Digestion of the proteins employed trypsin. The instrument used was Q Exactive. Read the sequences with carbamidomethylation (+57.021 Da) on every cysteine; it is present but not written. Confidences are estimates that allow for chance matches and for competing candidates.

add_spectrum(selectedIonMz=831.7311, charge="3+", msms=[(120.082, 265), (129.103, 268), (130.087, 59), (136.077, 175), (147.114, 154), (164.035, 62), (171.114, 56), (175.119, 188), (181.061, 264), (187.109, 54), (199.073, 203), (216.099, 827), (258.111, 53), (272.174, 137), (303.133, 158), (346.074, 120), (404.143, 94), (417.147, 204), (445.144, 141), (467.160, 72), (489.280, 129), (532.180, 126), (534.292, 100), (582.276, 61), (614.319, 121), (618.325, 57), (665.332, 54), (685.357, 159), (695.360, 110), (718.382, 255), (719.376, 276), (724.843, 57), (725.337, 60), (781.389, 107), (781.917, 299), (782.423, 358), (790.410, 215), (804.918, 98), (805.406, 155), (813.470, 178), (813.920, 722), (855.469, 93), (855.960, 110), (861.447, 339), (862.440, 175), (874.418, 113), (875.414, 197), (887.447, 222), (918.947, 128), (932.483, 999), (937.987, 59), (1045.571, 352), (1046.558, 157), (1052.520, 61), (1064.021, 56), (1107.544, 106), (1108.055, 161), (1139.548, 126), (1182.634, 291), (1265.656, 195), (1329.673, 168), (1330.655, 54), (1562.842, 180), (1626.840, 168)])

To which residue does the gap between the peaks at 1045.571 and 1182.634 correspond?
Peak-to-peak difference 137.063; matches histidine (H), residue mass 137.059.

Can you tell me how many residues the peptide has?
23 residues in total.

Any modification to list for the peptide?
Yes, the peptide carries oxidation on M12.

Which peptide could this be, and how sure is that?
SQSSNDTFPTVM[Oxidation]HIAAATEINSR, probability 0.99

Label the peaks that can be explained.
Imm-F = 120.08, y1 = 175.12, b2-NH3 = 199.07, b2 = 216.10, b3 = 303.13, SSND internal = 404.14, y4 = 489.28, PTVM[Oxidation]H internal = 582.28, y5 = 618.33, y12++ = 665.33, PTVM[Oxidation]HI internal = 695.36, y6 = 719.38, y15-CH4SO++ = 781.92, y15-CH4SO++ M+1 = 782.42, y7 = 790.41, y15-H2O++ = 804.92, y15-NH3++ = 805.41, y15++ = 813.92, y8 = 861.45, y16++ = 887.45, y9 = 932.48, y17++ = 937.99, y10 = 1045.57, y19++ = 1052.52, y21-CH4SO++ = 1107.54, y21-CH4SO++ M+1 = 1108.06, y21++ = 1139.55, y11 = 1182.63, y12 = 1329.67, y15-CH4SO = 1562.84, y15 = 1626.84

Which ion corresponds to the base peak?
The ion at m/z 932.483 is y9, corresponding to the last 9 residues (AAATEINSR), charge 1+.